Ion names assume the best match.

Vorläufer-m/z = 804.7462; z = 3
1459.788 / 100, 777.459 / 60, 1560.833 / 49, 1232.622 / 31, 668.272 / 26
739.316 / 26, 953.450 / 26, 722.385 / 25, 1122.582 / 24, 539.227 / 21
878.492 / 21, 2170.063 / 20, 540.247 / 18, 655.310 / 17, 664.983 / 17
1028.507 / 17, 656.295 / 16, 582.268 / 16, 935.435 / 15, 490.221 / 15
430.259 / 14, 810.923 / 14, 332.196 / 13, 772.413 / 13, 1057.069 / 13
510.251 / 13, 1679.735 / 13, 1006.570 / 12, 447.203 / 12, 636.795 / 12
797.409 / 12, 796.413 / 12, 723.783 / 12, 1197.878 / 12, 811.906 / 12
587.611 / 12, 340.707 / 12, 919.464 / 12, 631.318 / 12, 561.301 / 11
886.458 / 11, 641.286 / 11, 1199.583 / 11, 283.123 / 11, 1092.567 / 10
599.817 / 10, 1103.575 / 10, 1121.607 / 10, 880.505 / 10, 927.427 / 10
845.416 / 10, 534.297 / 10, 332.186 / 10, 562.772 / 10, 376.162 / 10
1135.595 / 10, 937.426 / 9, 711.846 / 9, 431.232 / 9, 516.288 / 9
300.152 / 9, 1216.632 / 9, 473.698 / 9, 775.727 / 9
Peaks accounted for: 430.259 = y4, 340.707 = y6++, 777.459 = y7, 1006.570 = y9, 1121.607 = y10, 561.301 = y10++, 1459.788 = y13, 1560.833 = y14, 1057.069 = y18++, 1122.582 = y19++, 447.203 = b4, 739.316 = b6, 953.450 = b8, 935.435 = b16++, 332.196 = y6-NH3++, 1103.575 = y10-H2O, 1232.622 = y11-NH3, 772.413 = y14-NH3++, 668.272 = internal PMFYE
Candidate peptides:
#1 APMFYEITPIQDQTPHLVSPK (99%)
Molecular formula: C111H170N26O32S
Error: -1.1 ppm
Explained intensity: 46%
Source protein: Leucine rich repeat containing 37A (Lrrc37a, B1AWG4)

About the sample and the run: Sample source (organism): Mus musculus. The sample: material: sperm from caudal epididymis; time: 8 weeks old; multiplexed genotypes: Tmem232 knockout and wild type. Proteins were digested with trypsin. MS instrument: timsTOF Pro. Fragments with a clear isotope pattern were recalculated as singly charged ions.